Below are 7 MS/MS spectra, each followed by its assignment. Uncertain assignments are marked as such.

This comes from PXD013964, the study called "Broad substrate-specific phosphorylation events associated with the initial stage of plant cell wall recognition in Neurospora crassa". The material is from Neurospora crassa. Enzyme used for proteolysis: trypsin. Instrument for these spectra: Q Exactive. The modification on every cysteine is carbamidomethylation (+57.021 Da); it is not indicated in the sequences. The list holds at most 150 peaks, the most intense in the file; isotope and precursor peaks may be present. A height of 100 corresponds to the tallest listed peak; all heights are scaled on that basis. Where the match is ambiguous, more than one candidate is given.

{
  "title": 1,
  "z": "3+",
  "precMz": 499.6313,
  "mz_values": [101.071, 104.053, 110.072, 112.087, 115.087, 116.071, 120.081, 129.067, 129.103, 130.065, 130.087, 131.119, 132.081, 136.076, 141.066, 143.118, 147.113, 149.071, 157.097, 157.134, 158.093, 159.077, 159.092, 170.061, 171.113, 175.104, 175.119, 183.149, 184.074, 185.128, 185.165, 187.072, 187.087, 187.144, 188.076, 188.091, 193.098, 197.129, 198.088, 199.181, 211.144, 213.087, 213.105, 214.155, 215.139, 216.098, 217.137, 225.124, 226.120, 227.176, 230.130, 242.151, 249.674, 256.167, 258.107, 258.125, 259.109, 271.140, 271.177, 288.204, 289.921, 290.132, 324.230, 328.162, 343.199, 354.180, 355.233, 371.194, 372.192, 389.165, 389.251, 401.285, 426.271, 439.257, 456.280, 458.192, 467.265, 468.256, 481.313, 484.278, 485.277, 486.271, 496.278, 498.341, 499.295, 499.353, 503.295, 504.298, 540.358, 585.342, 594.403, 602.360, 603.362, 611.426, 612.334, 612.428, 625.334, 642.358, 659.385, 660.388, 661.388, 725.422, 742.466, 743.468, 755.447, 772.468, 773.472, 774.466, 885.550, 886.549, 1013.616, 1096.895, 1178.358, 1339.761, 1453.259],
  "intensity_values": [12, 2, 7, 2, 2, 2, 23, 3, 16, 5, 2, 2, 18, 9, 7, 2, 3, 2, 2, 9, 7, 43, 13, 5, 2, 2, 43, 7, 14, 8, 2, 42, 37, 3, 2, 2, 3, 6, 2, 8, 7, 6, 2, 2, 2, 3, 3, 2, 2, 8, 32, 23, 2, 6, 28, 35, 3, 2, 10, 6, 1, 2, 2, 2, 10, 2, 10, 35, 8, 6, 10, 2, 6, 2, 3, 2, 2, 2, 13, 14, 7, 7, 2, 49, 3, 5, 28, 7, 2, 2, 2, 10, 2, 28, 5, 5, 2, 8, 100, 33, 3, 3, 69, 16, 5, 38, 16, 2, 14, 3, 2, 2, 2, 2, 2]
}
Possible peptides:
1. DAAILQILGVNTIR (prob. 0.99)
Ions assigned:
mz,ion
101.071,imm(Q)
112.087,imm(R-17)
129.103,int. GV-28
143.118,int. LG-28
157.097,int. GV
157.134,int. AI-28
158.093,y1-17
159.077,a2
171.113,int. LG
175.119,y1
185.128,int. AI
187.072,b2
187.144,int. TI-28
188.076,b2+i
197.129,int. TI-18
198.088,int. NT-18
199.181,int. IL-28
214.155,int. LQ-28
215.139,int. TI
216.098,int. NT
227.176,int. IL
242.151,int. LQ
256.167,int. AAI
258.107,b3
259.109,b3+i
271.140,int. GVN
271.177,y2-17
288.204,y2
343.199,a4
355.233,int. ILQ
371.194,b4
389.251,y3
426.271,int. AILQ
456.280,a5
484.278,b5
485.277,b5+i
486.271,y4-17
503.295,y4
504.298,y4+i
585.342,y5-17
602.360,y5
603.362,y5+i
612.334,b6
642.358,y6-17
659.385,y6
660.388,y6+i
661.388,y6+2i
725.422,b7
755.447,y7-17
772.468,y7
773.472,y7+i
885.550,y8
886.549,y8+i
1013.616,y9

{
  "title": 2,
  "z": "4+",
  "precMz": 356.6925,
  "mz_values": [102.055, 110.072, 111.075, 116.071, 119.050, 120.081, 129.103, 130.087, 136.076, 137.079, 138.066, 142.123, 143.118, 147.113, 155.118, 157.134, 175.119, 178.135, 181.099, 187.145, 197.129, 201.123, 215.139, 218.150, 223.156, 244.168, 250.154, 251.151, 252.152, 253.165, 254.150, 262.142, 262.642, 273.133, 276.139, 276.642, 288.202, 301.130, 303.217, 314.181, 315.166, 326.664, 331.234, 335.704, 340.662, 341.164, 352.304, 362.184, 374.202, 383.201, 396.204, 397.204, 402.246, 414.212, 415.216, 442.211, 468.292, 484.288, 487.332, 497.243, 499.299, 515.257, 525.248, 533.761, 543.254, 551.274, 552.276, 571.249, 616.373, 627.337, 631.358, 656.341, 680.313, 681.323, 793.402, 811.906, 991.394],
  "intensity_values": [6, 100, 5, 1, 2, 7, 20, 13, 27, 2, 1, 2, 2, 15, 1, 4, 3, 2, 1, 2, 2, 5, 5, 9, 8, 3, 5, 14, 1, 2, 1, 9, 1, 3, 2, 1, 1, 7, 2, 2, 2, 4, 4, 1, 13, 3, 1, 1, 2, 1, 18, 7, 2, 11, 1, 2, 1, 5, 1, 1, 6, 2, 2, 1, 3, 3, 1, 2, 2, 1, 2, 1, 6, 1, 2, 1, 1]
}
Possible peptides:
1. HLYHELYHLAK (prob. 0.99)
Ions assigned:
mz,ion
102.055,imm(E)
110.072,imm(H)
111.075,imm(H)+i
129.103,y1-18
130.087,y1-17
136.076,imm(Y)
137.079,imm(Y)+i
147.113,y1
201.123,y2-17
218.150,y2
223.156,a2
251.151,b2
252.152,b2+i
273.133,int. YH-28
276.139,b4^2
276.642,b4^2+i
301.130,int. YH
331.234,y3
340.662,b5^2
341.164,b5^2+i
396.204,b3-18
397.204,b3-18+i
414.212,b3
415.216,b3+i
468.292,y4
543.254,int. LYHE
551.274,b4
552.276,b4+i
631.358,y5
680.313,b5
793.402,b6

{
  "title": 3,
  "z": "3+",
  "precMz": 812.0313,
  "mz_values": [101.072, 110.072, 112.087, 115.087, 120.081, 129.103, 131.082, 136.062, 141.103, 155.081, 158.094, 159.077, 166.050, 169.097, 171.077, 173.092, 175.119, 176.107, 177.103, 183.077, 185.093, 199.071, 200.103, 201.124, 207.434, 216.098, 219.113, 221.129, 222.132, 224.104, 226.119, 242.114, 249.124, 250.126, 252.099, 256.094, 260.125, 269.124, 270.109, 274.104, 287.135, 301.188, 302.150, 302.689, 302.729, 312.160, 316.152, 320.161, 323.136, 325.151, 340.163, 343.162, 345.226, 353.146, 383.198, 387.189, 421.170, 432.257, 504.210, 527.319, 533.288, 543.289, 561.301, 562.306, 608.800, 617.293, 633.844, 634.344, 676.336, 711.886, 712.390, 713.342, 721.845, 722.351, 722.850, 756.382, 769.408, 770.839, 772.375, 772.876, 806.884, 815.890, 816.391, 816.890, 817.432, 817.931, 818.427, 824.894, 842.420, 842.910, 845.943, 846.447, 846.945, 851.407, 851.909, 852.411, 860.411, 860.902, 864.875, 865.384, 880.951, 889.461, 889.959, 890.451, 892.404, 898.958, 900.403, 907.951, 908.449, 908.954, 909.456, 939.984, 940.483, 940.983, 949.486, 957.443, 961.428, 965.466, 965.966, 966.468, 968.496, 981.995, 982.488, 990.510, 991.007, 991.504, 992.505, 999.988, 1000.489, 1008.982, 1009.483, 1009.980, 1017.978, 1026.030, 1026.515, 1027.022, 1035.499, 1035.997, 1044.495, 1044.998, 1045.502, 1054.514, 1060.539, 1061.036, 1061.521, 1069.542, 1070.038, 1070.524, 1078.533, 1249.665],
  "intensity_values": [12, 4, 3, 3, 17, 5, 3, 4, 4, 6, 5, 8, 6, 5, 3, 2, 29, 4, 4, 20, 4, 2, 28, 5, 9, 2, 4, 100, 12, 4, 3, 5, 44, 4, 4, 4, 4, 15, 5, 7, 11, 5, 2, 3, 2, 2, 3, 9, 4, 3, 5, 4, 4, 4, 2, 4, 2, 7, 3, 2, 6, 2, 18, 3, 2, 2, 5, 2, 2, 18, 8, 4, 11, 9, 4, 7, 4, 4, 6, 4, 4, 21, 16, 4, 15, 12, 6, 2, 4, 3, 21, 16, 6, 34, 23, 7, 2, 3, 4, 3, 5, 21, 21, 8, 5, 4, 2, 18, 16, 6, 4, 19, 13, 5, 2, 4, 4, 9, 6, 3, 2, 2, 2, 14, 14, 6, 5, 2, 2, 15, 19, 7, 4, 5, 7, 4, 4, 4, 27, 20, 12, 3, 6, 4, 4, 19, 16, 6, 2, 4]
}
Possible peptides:
1. TFASDLASTPERVS[+79.9663]SEDESAVR (prob. 0.95)
Ions assigned:
mz,ion
112.087,imm(R-17)
120.081,imm(F)
131.082,int. AS-28
158.094,y1-17
159.077,int. AS
175.119,y1
219.113,int. FA
221.129,a2
222.132,a2+i
242.114,int. AST-18
249.124,b2
250.126,b2+i
256.094,int. ASD-18
260.125,int. AST
274.104,int. ASD
302.150,b3-18
316.152,int. SDL
320.161,b3
345.226,y3
387.189,int. ASDL
421.170,int. FASD
432.257,y4
504.210,b5-18
543.289,y5-18
561.301,y5
562.306,y5+i
608.800,y11-98^2
617.293,b6-18
721.845,y13-98^2
722.351,y13-98^2+i
722.850,y13-98^2+2i
770.839,y13^2
772.375,y14-98^2
772.876,y14-98^2+i
815.890,y15-98^2
816.391,y15-98^2+i
816.890,y15-98^2+2i
851.407,y16-98^2
851.909,y16-98^2+i
852.411,y16-98^2+2i
864.875,y15^2
865.384,y15^2+i
892.404,y8
900.403,y16^2
907.951,y17-98^2
908.449,y17-98^2+i
908.954,y17-98^2+2i
909.456,y17-98^2+3i
961.428,y9-98
965.466,y18-98^2
965.966,y18-98^2+i
966.468,y18-98^2+2i
1008.982,y19-98^2
1009.483,y19-98^2+i
1009.980,y19-98^2+2i
1044.495,y20-98^2
1044.998,y20-98^2+i
1045.502,y20-98^2+2i

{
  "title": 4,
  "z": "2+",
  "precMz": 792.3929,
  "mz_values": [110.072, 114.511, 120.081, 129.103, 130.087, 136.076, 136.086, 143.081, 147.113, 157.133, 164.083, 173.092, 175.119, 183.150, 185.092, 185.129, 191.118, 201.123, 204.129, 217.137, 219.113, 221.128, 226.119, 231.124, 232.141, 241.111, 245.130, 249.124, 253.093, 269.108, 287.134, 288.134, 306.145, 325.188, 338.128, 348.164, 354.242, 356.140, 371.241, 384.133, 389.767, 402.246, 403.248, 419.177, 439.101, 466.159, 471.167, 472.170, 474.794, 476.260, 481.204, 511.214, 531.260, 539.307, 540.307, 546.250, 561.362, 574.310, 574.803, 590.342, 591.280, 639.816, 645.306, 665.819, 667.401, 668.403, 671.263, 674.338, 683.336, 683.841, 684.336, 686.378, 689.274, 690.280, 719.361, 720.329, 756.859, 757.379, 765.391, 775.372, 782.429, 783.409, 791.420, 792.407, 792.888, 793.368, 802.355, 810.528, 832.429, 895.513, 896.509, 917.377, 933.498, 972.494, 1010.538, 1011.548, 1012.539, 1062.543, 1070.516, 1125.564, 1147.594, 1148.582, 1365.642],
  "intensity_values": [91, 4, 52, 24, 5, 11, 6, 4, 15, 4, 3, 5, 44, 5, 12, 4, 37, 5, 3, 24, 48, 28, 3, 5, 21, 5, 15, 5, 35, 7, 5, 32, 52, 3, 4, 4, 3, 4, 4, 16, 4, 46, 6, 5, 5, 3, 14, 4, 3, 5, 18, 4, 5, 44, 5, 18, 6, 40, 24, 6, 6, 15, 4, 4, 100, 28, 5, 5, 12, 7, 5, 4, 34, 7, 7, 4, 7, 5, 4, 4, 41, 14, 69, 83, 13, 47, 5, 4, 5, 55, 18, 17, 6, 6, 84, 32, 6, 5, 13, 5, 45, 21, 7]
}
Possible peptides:
1. AFSMHDIDKHGIGR (prob. 0.99)
Ions assigned:
mz,ion
110.072,imm(H)
120.081,imm(F)
175.119,y1
191.118,a2
219.113,b2
232.141,y2
241.111,int. MH-28
253.093,int. HD
269.108,int. MH
288.134,b3-18
306.145,b3
338.128,int. SMH-18
356.140,int. SMH
384.133,int. MHD
402.246,y4
403.248,y4+i
419.177,b4-18
471.167,int. SMHD
472.170,int. SMHD+i
481.204,int. HDID
539.307,y5
540.307,y5+i
574.310,y10^2
639.816,y11^2
667.401,y6
668.403,y6+i
671.263,b6-18
674.338,y12-18^2
683.336,y12^2
683.841,y12^2+i
689.274,b6
690.280,b6+i
765.391,y7-17
782.429,y7
802.355,b7
895.513,y8
896.509,y8+i
917.377,b8
1010.538,y9
1011.548,y9+i
1147.594,y10

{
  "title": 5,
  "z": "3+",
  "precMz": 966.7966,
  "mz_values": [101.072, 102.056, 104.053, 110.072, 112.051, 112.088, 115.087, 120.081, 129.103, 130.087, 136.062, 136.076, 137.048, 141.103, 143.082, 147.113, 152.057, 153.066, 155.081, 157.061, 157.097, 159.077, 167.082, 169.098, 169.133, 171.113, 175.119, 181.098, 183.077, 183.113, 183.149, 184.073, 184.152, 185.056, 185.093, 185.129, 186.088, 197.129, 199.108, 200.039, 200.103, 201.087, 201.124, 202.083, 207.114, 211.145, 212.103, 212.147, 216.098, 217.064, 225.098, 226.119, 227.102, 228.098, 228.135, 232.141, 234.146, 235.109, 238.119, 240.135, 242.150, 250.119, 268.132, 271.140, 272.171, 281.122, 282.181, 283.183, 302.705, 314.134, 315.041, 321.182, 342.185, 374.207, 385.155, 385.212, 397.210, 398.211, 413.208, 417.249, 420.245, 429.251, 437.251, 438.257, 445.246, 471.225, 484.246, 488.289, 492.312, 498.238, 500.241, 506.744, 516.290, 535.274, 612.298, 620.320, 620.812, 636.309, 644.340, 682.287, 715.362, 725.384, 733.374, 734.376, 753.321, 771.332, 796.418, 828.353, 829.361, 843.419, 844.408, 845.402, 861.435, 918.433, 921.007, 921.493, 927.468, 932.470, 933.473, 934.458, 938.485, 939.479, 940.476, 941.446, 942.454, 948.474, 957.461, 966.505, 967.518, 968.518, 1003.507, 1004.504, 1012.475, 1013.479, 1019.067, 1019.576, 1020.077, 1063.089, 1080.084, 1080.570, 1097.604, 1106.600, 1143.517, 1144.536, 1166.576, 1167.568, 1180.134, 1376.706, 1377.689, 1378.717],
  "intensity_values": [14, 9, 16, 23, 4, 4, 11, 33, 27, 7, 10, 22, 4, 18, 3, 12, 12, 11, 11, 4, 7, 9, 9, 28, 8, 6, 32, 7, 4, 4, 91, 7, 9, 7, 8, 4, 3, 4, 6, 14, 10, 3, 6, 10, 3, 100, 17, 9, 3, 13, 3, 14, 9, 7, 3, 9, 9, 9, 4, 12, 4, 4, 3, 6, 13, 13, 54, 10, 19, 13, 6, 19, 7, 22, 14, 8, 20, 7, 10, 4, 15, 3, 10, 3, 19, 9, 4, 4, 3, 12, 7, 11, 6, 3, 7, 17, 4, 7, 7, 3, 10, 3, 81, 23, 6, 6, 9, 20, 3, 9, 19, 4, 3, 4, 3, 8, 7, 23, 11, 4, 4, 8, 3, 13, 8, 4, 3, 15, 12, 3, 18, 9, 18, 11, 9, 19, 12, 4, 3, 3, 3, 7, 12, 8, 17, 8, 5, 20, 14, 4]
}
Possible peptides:
1. S[+79.9663]M[+15.9949]PALDSAGLAMPLAPLYAAQPTDVSSK (prob. 0.99)
Ions assigned:
mz,ion
101.072,imm(Q)
104.053,imm(M)
129.103,y1-18
130.087,y1-17
136.076,imm(Y)
147.113,y1
216.098,int. SAG
217.064,b2-98
234.146,y2
242.150,int. AGL
271.140,int. AAQ
282.181,int. PAL
283.183,int. PAL+i
314.134,int. PTD
315.041,b2
321.182,y3
342.185,int. MPL
374.207,int. PLY
385.155,b4-98
397.210,int. PALD
398.211,int. PALD+i
420.245,y4
445.246,int. APLY
498.238,b5-98
535.274,y5
644.340,int. PLYAAQ
715.362,y7-18
733.374,y7
734.376,y7+i
771.332,b8-98
828.353,b9-98
829.361,b9-98+i
843.419,y8-18
844.408,y8-17
861.435,y8
932.470,y9
933.473,y9+i
941.446,b10-98
942.454,b10-98+i
1003.507,y10
1004.504,y10+i
1012.475,b11-98
1013.479,b11-98+i
1143.517,b12-98
1166.576,y11
1376.706,y13

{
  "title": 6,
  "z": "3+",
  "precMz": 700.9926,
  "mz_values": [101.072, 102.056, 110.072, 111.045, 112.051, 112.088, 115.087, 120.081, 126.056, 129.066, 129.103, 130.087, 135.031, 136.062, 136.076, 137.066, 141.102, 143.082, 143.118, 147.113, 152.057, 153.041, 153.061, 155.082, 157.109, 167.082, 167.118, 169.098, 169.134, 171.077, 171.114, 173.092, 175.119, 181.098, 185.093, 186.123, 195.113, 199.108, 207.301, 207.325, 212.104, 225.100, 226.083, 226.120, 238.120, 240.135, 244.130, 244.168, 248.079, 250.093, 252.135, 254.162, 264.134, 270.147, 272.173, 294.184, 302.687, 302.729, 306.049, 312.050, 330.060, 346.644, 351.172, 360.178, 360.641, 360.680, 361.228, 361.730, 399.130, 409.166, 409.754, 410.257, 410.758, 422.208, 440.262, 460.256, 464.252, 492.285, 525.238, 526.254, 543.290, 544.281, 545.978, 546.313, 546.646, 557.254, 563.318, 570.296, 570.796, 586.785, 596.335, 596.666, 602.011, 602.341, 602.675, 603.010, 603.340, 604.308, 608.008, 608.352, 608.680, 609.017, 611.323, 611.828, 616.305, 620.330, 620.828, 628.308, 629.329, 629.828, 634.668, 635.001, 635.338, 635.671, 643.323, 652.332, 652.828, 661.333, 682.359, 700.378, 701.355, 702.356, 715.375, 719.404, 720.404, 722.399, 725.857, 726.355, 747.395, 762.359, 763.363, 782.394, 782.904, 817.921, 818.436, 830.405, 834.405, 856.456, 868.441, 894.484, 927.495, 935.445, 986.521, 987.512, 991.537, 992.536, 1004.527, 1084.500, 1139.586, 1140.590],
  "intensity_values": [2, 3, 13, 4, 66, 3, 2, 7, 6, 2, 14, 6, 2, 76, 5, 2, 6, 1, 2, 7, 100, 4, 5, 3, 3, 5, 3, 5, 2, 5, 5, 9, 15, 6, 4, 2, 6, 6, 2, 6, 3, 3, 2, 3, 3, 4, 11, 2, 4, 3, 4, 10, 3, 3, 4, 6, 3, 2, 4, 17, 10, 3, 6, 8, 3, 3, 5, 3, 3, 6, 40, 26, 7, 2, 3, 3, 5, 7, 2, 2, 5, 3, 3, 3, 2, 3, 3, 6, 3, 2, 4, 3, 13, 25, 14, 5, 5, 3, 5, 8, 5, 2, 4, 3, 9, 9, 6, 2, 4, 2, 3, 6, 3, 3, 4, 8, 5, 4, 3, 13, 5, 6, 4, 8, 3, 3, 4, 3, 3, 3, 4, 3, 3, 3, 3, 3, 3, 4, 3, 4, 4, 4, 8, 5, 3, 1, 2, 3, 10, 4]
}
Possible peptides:
1. S[+79.9663]TPTAISSHPDAHGVVTTSR (prob. 0.55)
2. ST[+79.9663]PTAISSHPDAHGVVTTSR (prob. 0.35)
Positional isomers that this scan does not fully resolve.
Ions assigned for the leading candidate:
mz,ion
110.072,imm(H)
112.088,imm(R-17)
157.109,y1-18
171.077,b2-98
175.119,y1
464.252,y4
563.318,y5
570.296,y11^2
570.796,y11^2+i
719.404,y7
720.404,y7+i
725.857,y14^2
726.355,y14^2+i
782.394,y15^2
817.921,y16^2
856.456,y8
868.441,y17^2
927.495,y9
1139.586,y11
1140.590,y11+i

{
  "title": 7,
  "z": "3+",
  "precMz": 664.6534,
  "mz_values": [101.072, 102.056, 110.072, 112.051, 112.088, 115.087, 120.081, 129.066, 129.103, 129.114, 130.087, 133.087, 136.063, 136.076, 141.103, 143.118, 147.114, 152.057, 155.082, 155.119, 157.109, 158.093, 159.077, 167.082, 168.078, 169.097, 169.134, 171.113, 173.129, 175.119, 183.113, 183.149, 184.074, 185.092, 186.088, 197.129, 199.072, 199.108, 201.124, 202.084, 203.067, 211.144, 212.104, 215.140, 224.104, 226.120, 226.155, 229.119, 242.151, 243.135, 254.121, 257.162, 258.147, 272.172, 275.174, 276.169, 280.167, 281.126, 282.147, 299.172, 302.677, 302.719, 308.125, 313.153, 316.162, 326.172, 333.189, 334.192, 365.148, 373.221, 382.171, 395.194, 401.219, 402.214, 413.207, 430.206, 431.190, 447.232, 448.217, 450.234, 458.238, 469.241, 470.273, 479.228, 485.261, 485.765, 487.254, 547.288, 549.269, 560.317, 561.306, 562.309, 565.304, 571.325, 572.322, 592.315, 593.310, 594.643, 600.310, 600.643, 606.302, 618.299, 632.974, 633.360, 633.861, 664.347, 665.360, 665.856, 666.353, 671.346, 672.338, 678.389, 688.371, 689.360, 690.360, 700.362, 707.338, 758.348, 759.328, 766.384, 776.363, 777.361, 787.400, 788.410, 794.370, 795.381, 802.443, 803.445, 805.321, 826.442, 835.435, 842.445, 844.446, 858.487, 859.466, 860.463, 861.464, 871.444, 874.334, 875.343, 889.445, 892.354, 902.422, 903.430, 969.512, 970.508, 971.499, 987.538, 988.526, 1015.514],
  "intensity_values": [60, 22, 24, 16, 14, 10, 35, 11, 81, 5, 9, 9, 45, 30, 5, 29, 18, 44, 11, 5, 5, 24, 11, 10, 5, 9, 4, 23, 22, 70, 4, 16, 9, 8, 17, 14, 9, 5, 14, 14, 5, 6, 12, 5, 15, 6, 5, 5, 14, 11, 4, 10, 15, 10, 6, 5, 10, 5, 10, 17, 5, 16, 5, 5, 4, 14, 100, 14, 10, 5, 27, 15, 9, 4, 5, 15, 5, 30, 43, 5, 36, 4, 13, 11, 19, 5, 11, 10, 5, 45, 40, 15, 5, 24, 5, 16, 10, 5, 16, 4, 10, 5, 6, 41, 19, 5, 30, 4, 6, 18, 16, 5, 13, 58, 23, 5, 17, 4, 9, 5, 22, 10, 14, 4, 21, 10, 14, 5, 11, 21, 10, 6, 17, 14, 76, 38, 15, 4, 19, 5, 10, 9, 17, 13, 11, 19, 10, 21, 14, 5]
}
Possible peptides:
1. SNPSS[+79.9663]PTLLIDSELGPER (prob. 0.50)
2. SNPSSPT[+79.9663]LLIDSELGPER (prob. 0.20)
3. SNPS[+79.9663]SPTLLIDSELGPER (prob. 0.15)
Positional isomers that this scan does not fully resolve.
Ions assigned for the leading candidate:
mz,ion
102.056,imm(E)
112.088,imm(R-17)
129.114,imm(R)
157.109,y1-18
158.093,y1-17
175.119,y1
184.074,b2-18
202.084,b2
281.126,b3-18
401.219,y3
458.238,y4
571.325,y5
700.362,y6
766.384,b8-98
787.400,y7
788.410,y7+i
902.422,y8
903.430,y8+i
1015.514,y9
Likely also present: TGPGS[+79.9663]PLDSIQGLQLNGTR [z=3] - b2 159.077, y2 276.169, b4 313.153, y3 333.189, y4 447.232, y5 560.317, b8 805.321, y8 858.487, b9 892.354